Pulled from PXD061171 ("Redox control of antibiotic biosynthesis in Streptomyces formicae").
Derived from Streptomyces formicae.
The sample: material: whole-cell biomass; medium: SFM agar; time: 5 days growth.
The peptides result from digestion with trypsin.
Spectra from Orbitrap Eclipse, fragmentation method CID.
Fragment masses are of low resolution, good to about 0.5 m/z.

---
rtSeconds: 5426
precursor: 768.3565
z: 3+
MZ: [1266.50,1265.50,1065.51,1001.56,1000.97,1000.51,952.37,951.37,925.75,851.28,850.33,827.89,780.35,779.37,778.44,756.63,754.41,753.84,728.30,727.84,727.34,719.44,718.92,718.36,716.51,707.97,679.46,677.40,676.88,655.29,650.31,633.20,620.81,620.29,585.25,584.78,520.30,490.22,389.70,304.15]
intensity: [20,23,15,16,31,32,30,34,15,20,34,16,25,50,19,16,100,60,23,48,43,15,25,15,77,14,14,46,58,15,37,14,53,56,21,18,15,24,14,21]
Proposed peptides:
  (tmtpro)-SWADGFAEALTAEC(cam)GEER, probability 90%
Matched intensity: 47% | Bonds covered: 9 of 17 | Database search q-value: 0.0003 | From protein: NAD-specific glutamate dehydrogenase, large form (KY5_3163c, A0A291Q8Z4) | Neutral mass: 2302.048 Da | Residues whose order the peaks leave open: S1-A7, G15-E16, E17-R18
Assigned peaks: b12-H2O^2+ at 753.84, b10^2+ at 676.88, b9^2+ at 620.29, y6 at 779.37, b11^2+ at 727.84, y5 at 650.31, y8 at 951.37, y7 at 850.33, b16^2+ at 1000.51, y6 M+1 at 780.35, y4 at 490.22, y2 at 304.15, y7 M+1 at 851.28, b8^2+ at 584.78, y15^2+ or b13^2+ at 827.89, b7^2+ at 520.30, b11-H2O^2+ at 718.36, y5-NH3 or y11^2+ at 633.20